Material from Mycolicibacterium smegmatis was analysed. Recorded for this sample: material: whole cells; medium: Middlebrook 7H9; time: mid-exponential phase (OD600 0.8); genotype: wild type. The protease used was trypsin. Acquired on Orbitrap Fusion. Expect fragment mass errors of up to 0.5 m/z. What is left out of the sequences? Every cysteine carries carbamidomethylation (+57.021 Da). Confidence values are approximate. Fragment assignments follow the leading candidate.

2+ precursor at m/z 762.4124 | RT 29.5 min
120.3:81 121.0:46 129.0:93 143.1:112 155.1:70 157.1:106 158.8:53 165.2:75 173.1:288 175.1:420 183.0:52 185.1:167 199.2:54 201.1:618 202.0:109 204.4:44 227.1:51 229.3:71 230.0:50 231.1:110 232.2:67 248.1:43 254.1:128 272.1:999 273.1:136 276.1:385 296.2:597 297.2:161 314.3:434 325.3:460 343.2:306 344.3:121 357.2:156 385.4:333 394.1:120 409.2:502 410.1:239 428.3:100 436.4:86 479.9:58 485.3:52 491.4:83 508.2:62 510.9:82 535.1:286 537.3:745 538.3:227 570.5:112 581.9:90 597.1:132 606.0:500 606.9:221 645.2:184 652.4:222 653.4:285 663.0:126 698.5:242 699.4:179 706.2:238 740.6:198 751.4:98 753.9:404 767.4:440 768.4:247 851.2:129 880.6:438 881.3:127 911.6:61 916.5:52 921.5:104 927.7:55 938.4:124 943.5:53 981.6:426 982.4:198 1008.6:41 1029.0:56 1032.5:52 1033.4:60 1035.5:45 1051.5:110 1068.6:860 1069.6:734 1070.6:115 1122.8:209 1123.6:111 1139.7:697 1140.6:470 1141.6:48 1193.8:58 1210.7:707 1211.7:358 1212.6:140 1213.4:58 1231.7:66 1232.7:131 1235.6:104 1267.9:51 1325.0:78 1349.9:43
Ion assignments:
- 175.1: y1 +R
- 272.1: y2 +P
- 409.2: y3 +H
- 537.3: y4 +K
- 652.4: y5 +D
- 767.4: y6 +D
- 880.6: y7 +L
- 981.6: y8 +T
- 491.4: y8^2+
- 1068.6: y9 +S
- 535.1: y9^2+
- 1139.7: y10 +A
- 570.5: y10^2+
- 1210.7: y11 +A
- 606.0: y11^2+
- 201.1: b2 +LS
- 314.3: b3 +I
- 385.4: b4 +A
- 1349.9: b13
- 157.1: y1-18
- 254.1: y2-18
- 1193.8: y11-17
- 183.0: b2-18
- 296.2: b3-18
- 1235.6: b12-17
- 173.1: a2
- 357.2: a4
- 428.3: a5
- 753.9: prec-18^2+
- 538.3: y4 isotope
- 768.4: y6 isotope
- 982.4: y8 isotope
- 1069.6: y9 isotope
- 1140.6: y10 isotope
- 1211.7: y11 isotope
Assignment: LSIAASTLDDKHPR
Match probability: 99%
Modifications: none
Protein: NADPH-dependent FMN reductase (MSMEI_0987, I7FIU5)
Location: 146-159
Taxon: Mycolicibacterium smegmatis